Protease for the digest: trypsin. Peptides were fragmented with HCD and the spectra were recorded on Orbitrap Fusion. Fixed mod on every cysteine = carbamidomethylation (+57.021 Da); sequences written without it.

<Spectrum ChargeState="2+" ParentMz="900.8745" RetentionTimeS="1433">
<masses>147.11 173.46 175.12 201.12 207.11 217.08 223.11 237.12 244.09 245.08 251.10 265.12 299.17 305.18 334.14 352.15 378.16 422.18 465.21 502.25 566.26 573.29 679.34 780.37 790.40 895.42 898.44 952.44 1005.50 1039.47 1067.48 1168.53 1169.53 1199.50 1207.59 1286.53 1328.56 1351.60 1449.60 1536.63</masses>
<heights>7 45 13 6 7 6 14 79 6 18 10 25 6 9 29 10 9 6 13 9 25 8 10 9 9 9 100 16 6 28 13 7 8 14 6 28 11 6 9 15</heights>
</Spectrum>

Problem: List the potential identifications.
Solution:
- TYSYSCSGSEITCSAK [0.99]

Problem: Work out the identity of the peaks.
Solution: y1 at 147.11, y2-NH3 at 201.12, internal SE at 217.08, internal YS-CO at 223.11, a2 at 237.12, internal YS at 251.10, b2 at 265.12, y3 at 305.18, b3-H2O at 334.14, b3 at 352.15, y4 at 465.21, y5 at 566.26, y6 at 679.34, y8 at 895.42, y9 at 952.44, y10 at 1039.47, y11 at 1199.50, y12 at 1286.53, y13 at 1449.60, y14 at 1536.63

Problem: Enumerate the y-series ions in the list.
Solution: y1, y3, y4, y5, y6, y8, y9, y10, y11, y12, y13 and y14.

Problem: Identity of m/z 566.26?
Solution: Peak m/z 566.26 -> y5: the last 5 residues (TCSAK), charge 1+.

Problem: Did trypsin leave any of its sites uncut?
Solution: None were missed.